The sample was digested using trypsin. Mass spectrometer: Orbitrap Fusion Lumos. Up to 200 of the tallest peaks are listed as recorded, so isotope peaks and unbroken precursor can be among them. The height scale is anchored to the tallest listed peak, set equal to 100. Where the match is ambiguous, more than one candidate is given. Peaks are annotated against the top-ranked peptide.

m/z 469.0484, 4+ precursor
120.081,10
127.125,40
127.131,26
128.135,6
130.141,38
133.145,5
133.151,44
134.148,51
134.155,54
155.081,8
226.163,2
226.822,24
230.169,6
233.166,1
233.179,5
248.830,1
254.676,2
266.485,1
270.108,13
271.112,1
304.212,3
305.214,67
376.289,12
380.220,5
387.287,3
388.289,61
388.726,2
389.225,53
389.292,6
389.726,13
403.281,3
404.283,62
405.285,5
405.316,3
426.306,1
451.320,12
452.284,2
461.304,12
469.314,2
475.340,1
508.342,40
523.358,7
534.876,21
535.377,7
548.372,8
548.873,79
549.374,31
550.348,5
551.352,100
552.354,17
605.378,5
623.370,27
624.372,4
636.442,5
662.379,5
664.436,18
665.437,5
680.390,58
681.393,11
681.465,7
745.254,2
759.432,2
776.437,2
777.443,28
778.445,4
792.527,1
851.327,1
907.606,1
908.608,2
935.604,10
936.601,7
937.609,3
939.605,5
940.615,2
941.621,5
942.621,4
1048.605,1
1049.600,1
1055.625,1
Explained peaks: 120.081 is immonium F, 127.125 is reporter, 127.131 is reporter, 128.135 is reporter, 130.141 is reporter, 133.145 is reporter, 133.151 is reporter, 134.148 is reporter, 134.155 is reporter, 155.081 is int. PG, 226.163 is y1++, 254.676 is y2++, 270.108 is int. PGN(deam), 271.112 is int. PGN(deam) isotope, 305.214 is intact tag, 376.289 is a1+, 389.225 is y5++, 389.726 is y5++ isotope, 404.283 is b1+, 405.285 is b1+ isotope, 451.320 is y1+, 508.342 is y2+, 523.358 is a2+, 548.873 is b4++, 549.374 is b4++ isotope, 551.352 is b2+, 552.354 is b2+ isotope, 605.378 is y6++, 623.370 is y3+, 624.372 is y3+ isotope, 636.442 is a3+, 662.379 is y4-H2O+, 664.436 is b3+, 665.437 is b3+ isotope, 680.390 is y4+, 681.393 is y4+ isotope, 777.443 is y5+, 778.445 is y5+ isotope
Best hit: (tmtpro)-VFIK(tmtpro)PGN(deam)GK(tmtpro), very strong
Mods: a TMTpro tag on the N-terminus, a TMTpro tag on K4, deamidation on N7 and a TMTpro tag on K9 | Chemical formula: C69[13C]21H148N14[15N]6O21 | Monoisotopic mass: 1872.1655 Da | Precursor error: -0.5 ppm | Backbone bonds with an ion: 8 of 8 | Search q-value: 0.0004 | Measured neutral mass: 1872.164 Da